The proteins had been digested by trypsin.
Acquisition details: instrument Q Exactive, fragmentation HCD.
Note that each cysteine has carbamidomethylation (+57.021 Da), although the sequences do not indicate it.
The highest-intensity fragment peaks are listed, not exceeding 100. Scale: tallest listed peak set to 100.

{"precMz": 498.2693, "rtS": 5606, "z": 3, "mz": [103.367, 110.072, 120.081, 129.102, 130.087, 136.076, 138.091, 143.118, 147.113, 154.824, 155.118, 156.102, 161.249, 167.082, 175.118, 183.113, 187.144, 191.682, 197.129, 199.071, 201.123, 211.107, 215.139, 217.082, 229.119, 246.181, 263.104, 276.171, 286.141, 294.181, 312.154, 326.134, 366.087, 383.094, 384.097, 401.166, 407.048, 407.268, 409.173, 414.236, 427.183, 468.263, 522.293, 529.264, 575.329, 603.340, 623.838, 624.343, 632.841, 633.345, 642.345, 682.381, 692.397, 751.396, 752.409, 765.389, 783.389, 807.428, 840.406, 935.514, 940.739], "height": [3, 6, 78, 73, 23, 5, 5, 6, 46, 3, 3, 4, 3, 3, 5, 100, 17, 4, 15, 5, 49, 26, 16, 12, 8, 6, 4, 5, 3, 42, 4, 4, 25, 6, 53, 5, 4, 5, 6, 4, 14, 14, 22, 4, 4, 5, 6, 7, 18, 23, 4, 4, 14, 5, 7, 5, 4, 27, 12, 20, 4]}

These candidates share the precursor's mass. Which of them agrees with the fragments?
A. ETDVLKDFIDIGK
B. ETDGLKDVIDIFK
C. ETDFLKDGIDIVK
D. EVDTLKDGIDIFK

D, sequence EVDTLKDGIDIFK. Series b and y, matched ions: 6 for A, 5 for B, 3 for C and 12 for D.

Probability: 0.99
Interpreted peaks:
120.081: imm(F)
129.102: y1-18
130.087: y1-17
147.113: y1
187.144: int(TL-28)
197.129: int(TL-18)
199.071: int(DT-18)
201.123: a2
211.107: b2-18
215.139: int(TL)
217.082: int(DT)
229.119: b2
276.171: y2-18
286.141: int(DGI)
294.181: y2
326.134: b3-18
401.166: int(DGID)
407.268: y3
414.236: int(LKDG)
427.183: b4-18
468.263: y8^2
522.293: y4
575.329: y10^2
623.838: y11-18^2
624.343: y11-18^2 13C
632.841: y11^2
633.345: y11^2 13C
682.381: y12^2
692.397: y6
783.389: b7-18
807.428: y7
840.406: b8-18
935.514: y8